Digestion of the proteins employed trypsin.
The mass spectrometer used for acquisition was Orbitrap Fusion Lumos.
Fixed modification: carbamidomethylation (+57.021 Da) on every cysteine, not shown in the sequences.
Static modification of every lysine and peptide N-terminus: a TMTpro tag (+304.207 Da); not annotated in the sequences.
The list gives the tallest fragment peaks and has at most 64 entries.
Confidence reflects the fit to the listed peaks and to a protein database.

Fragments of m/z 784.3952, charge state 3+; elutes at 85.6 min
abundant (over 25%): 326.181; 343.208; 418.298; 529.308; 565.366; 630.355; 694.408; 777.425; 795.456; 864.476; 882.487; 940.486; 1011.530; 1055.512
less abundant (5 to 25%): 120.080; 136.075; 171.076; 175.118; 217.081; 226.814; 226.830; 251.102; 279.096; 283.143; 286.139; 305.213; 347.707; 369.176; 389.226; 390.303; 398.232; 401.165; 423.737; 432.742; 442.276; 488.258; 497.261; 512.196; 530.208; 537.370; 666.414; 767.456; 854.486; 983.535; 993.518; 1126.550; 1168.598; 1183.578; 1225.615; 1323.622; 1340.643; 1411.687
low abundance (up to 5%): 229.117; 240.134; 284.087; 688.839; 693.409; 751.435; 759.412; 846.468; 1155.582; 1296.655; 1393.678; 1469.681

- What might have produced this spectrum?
  LFETSEN[+0.9840]GLDYFTSVPAR, probability 99%

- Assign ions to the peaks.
  175.118 y1, 343.208 y3, 442.276 y4, 529.308 y5, 630.355 y6, 777.425 y7, 940.486 y8, 1055.512 y9, 1168.598 y10, 1225.615 y11, 1340.643 y12, 1469.681 y13, 418.298 b1, 565.366 b2, 694.408 b3, 795.456 b4, 882.487 b5, 1011.530 b6, 1126.550 b7, 1183.578 b8, 1296.655 b9, 1411.687 b10, 326.181 y3-NH3, 759.412 y7-H2O, 1323.622 y12-NH3, 864.476 b5-H2O, 993.518 b6-H2O, 1393.678 b10-H2O, 390.303 a1, 537.370 a2, 666.414 a3, 767.456 a4, 854.486 a5, 983.535 a6, 1155.582 a8, 217.081 int. SE, 229.117 int. LD, 251.102 int. DY-CO, 279.096 int. DY, 286.139 int. N[+0.9840]GL, 401.165 int. N[+0.9840]GLD, 120.080 immonium F, 136.075 immonium Y, 305.213 whole tag

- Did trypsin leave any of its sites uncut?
  None were missed.